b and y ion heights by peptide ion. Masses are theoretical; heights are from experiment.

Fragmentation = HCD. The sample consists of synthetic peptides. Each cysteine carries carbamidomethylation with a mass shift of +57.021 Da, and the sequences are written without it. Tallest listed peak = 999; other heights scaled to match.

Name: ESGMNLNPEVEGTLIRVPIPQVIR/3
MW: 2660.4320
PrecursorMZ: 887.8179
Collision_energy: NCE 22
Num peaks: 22
175.119 15 y1
217.082 20 b2
274.103 54 b3
405.144 53 b4
411.763 6 y7(2+)
519.187 60 b5
539.348 20 y9(2+)
595.890 9 y10(2+)
612.383 16 y5
632.271 125 b6
652.432 19 y11(2+)
731.467 68 y13(2+)
746.314 139 b7
795.988 96 y14(2+)
822.520 58 y7
845.522 57 y15(2+)
910.044 16 y16(2+)
920.467 16 b17(2+)
958.570 999 y17(2+)
1015.591 445 y18(2+)
1072.134 108 y19(2+)
1129.155 97 y20(2+)

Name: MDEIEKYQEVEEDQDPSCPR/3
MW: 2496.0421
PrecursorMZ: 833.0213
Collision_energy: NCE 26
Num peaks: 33
175.119 16 y1
247.075 130 b2
272.172 201 y2
308.647 181 y5(2+)
366.161 22 y6(2+)
376.117 207 b3
432.202 23 y3
489.201 76 b4
519.234 73 b8(2+)
519.234 73 y4
552.225 14 y9(2+)
583.755 122 b9(2+)
616.287 999 y5
618.244 48 b5
633.290 25 b10(2+)
697.811 16 b11(2+)
731.314 259 y6
746.339 23 b6
859.373 173 y7
909.402 76 b7
940.410 27 y15(2+)
974.400 226 y8
1004.931 62 y16(2+)
1037.461 85 b8
1103.442 200 y9
1125.995 61 y18(2+)
1166.503 194 b9
1183.508 53 y19(2+)
1232.485 168 y10
1265.572 133 b10
1331.553 17 y11
1394.614 71 b11
1881.770 24 b15

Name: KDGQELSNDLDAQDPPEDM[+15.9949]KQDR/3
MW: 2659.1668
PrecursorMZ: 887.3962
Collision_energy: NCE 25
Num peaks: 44
175.119 28 y1
244.129 10 b2
290.146 7 y2
301.151 4 b3
347.171 27 y5(2+)
404.685 8 y6(2+)
418.204 12 y3
429.209 9 b4
494.223 8 b9(2+)
517.732 26 y8(2+)
546.299 6 y4
558.252 24 b5
566.259 999 y9(2+)
608.278 33 b11(2+)
623.772 28 y10(2+)
643.797 15 b12(2+)
671.336 35 b6
687.801 12 y11(2+)
693.335 17 y5
707.826 6 b13(2+)
723.320 37 y12(2+)
758.368 11 b7
765.339 30 b14(2+)
780.833 7 y13(2+)
808.362 9 y6
813.866 6 b15(2+)
837.375 12 y14(2+)
872.411 14 b8
937.404 5 y7
987.438 31 b9
995.426 13 y17(2+)
1034.457 39 y8
1051.968 7 y18(2+)
1100.522 23 b10
1116.490 7 y19(2+)
1131.510 101 y9
1209.030 10 y21(2+)
1215.549 38 b11
1243.535 8 b22(2+)
1246.537 26 y10
1266.543 15 y22(2+)
1286.586 24 b12
1414.645 14 b13
1529.671 172 b14

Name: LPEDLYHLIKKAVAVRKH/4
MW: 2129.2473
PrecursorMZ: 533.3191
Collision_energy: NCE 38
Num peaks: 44
156.077 999 y1
211.144 97 b2
270.174 14 y4(2+)
284.172 65 y2
305.693 63 y5(2+)
340.187 15 b3
346.229 108 y9(3+)
355.227 87 y6(2+)
383.924 13 y10(3+)
390.746 93 y7(2+)
421.619 54 y11(3+)
434.714 206 b7(2+)
440.273 116 y3
454.793 248 y8(2+)
455.214 250 b4
467.305 120 y12(3+)
491.256 15 b8(2+)
518.841 279 y9(2+)
521.660 75 y13(3+)
539.341 257 y4
559.354 68 y14(3+)
568.298 16 b5
575.383 193 y10(2+)
597.697 165 y15(3+)
610.378 820 y5
616.368 15 b16(3+)
631.925 277 y11(2+)
640.711 209 y16(3+)
673.062 177 y17(3+)
700.454 294 y12(2+)
709.447 538 y6
731.361 17 b6
780.484 834 y7
781.986 160 y13(2+)
838.528 80 y14(2+)
868.420 166 b7
896.041 196 y15(2+)
908.579 374 y8
960.562 127 y16(2+)
981.504 84 b8
1036.674 178 y9
1149.758 114 y10
1262.842 64 y11
1399.901 15 y12

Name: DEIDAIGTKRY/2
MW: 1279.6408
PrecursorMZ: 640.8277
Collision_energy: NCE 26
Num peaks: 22
182.081 7 y1
245.077 672 b2
338.182 62 y2
358.161 138 b3
369.219 19 y6(2+)
404.737 170 y7(2+)
462.251 229 y8(2+)
466.277 52 y3
473.188 220 b4
518.793 605 y9(2+)
544.225 397 b5
550.291 169 b10(2+)
567.325 93 y4
583.314 292 y10(2+)
624.346 999 y5
657.309 89 b6
714.330 17 b7
737.430 401 y6
808.468 362 y7
815.378 10 b8
923.495 608 y8
1036.579 155 y9

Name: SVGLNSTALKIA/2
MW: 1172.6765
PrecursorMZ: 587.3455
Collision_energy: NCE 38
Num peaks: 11
187.108 875 b2
203.139 371 y2
244.129 999 b3
331.234 468 y3
357.213 46 b4
444.318 145 y4
515.355 131 y5
616.403 51 y6
703.435 40 y7
817.478 163 y8
987.583 293 y10

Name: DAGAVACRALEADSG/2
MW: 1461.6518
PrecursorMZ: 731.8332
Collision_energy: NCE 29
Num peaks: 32
163.071 347 y2
187.071 238 b2
244.093 792 b3
278.098 141 y3
315.130 999 b4
349.135 69 y4
401.187 18 b8(2+)
414.198 273 b5
436.706 57 b9(2+)
478.178 83 y5
485.235 76 b6
493.248 33 b10(2+)
525.238 10 y10(2+)
557.769 122 b11(2+)
591.262 25 y6
593.288 29 b12(2+)
645.266 25 b7
650.801 23 b13(2+)
662.299 9 y7
694.317 25 b14(2+)
801.367 86 b8
818.400 68 y8
872.404 124 b9
978.431 185 y9
985.488 365 b10
1049.468 575 y10
1114.531 360 b11
1148.536 255 y11
1185.568 157 b12
1219.574 22 y12
1276.595 38 y13
1300.595 78 b13

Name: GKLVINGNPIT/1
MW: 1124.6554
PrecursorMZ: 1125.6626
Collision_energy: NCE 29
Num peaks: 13
186.124 60 b2
299.208 117 b3
330.202 395 y3
398.276 340 b4
444.245 53 y4
511.360 423 b5
615.310 104 y6
625.403 233 b6
682.425 145 b7
728.394 163 y7
796.468 999 b8
893.520 159 b9
1006.604 496 b10